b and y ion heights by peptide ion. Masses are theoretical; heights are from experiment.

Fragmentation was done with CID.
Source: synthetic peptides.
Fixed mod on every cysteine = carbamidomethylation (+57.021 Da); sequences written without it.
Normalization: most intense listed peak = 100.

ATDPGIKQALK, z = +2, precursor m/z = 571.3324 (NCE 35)
427.777 / 100 y8^2; 854.546 / 10 y8; 485.290 / 7 y9^2; 995.552 / 3 b10; 587.388 / 3 y5
555.277 / 2 b6; 757.493 / 2 y7; 969.573 / 2 y9; 535.814 / 2 y10^2; 459.293 / 1 y4
882.468 / 1 b9; 442.193 / 1 b5; 700.472 / 1 y6; 379.250 / 1 y7^2; 288.119 / 1 b3
260.197 / 1 y2; 331.234 / 1 y3; 498.280 / 1 b10^2; 811.431 / 1 b8; 683.372 / 1 b7
350.739 / 1 y6^2; 385.172 / 1 b4; 173.092 / 1 b2; 294.197 / 1 y5^2; 406.219 / 1 b8^2
342.190 / 1 b7^2; 1070.620 / 1 y10

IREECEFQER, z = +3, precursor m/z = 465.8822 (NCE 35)
432.220 / 100 y3; 579.289 / 95 y4; 409.179 / 71 b6^2; 344.658 / 43 b5^2; 290.148 / 40 y4^2
482.713 / 35 b7^2; 817.351 / 31 b6; 304.162 / 29 y2; 708.331 / 26 y5; 528.278 / 23 b4
688.308 / 16 b5; 546.743 / 16 b8^2; 434.685 / 12 y6^2; 611.264 / 12 b9^2; 354.669 / 9 y5^2
175.119 / 8 y1; 270.192 / 7 b2; 641.778 / 5 y9^2; 399.235 / 4 b3; 563.727 / 3 y8^2
216.614 / 3 y3^2; 964.419 / 3 b7; 264.642 / 3 b4^2; 499.206 / 1 y7^2; 868.362 / 1 y6
200.121 / 1 b3^2; 1092.478 / 1 b8

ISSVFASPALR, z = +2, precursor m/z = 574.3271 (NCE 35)
761.430 / 100 y7; 543.325 / 59 y5; 614.362 / 57 y6; 456.293 / 40 y4; 947.531 / 20 y9
534.292 / 19 b5; 387.224 / 16 b4; 605.329 / 16 b6; 474.269 / 14 y9^2; 860.451 / 10 b9
860.499 / 10 y8; 359.240 / 9 y3; 692.361 / 7 b7; 201.123 / 6 b2; 288.155 / 6 b3
288.203 / 6 y2; 381.219 / 5 y7^2; 517.785 / 3 y10^2; 1034.563 / 3 y10; 973.535 / 2 b10
430.753 / 2 y8^2; 175.119 / 1 y1; 789.414 / 1 b8; 272.166 / 1 y5^2; 307.685 / 1 y6^2

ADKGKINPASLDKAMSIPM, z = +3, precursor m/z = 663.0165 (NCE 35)
247.111 / 100 y2; 770.911 / 16 b15^2; 814.427 / 13 b16^2; 870.969 / 9 b17^2; 448.253 / 7 b9^2
613.367 / 7 b6; 1092.543 / 7 y10; 705.391 / 5 b14^2; 892.427 / 5 y8; 727.410 / 4 b7
548.311 / 4 b11^2; 1210.643 / 3 b12; 491.769 / 3 b10^2; 605.825 / 3 b12^2; 360.195 / 3 y3
836.942 / 3 y16^2; 546.775 / 2 y10^2; 1095.616 / 2 b11; 1005.511 / 2 y9; 630.820 / 2 y12^2
895.500 / 1 b9; 669.872 / 1 b13^2; 447.227 / 1 y4; 919.496 / 1 b18^2; 982.532 / 1 b10
578.268 / 1 y5; 777.400 / 1 y7; 824.462 / 1 b8; 900.989 / 1 y17^2; 500.283 / 1 b5
649.305 / 1 y6; 503.259 / 1 y9^2; 808.431 / 1 y15^2; 744.383 / 1 y14^2; 315.166 / 1 b3
412.735 / 1 b8^2; 372.188 / 1 b4; 1163.580 / 1 y11; 389.204 / 1 y7^2; 1260.633 / 1 y12
364.208 / 1 b7^2; 1409.775 / 1 b14; 958.503 / 1 y18^2